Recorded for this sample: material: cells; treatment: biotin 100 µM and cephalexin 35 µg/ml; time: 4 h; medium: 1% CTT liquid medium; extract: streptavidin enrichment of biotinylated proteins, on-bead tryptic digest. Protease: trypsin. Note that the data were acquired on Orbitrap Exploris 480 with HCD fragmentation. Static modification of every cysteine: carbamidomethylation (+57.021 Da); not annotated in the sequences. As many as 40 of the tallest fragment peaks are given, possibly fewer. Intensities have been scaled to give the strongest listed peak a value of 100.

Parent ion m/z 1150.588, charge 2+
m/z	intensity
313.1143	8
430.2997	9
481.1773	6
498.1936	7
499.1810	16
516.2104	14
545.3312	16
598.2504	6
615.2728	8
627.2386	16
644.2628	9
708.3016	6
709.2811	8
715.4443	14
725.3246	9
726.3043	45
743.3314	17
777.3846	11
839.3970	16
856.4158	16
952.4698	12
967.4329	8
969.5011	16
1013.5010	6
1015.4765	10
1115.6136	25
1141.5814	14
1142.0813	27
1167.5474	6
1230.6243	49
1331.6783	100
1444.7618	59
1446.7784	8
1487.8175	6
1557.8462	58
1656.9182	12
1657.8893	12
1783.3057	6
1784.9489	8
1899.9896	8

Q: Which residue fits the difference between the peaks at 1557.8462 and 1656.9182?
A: For a gap of 99.0720, the match is valine (V), with residue mass 99.0684.

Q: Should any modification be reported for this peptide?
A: Yes, it carries deamidation on N11.

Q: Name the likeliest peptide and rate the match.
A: QSNADQVLITN[+0.9840]GSQQGIDLVAK
Estimated probability: 98%
Runners-up: none in contention

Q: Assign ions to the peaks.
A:
b_3-NH3 313.1143
y_4 430.2997
b_5-H2O 498.1936
b_5-NH3 499.1810
b_5 516.2104
y_5 545.3312
b_6-NH3 627.2386
b_6 644.2628
y_7 715.4443
b_7-H2O 725.3246
b_7-NH3 726.3043
b_7 743.3314
b_8-NH3 839.3970
b_8 856.4158
b_9-NH3 952.4698
b_9 969.5011
y_11 1115.6136
prec-H2O²⁺ 1141.5814
prec-NH3²⁺ 1142.0813
b_11-H2O 1167.5474
y_12 1230.6243
y_13 1331.6783
y_14 1444.7618
y_15 1557.8462
y_16 1656.9182
y_17 1784.9489
y_18 1899.9896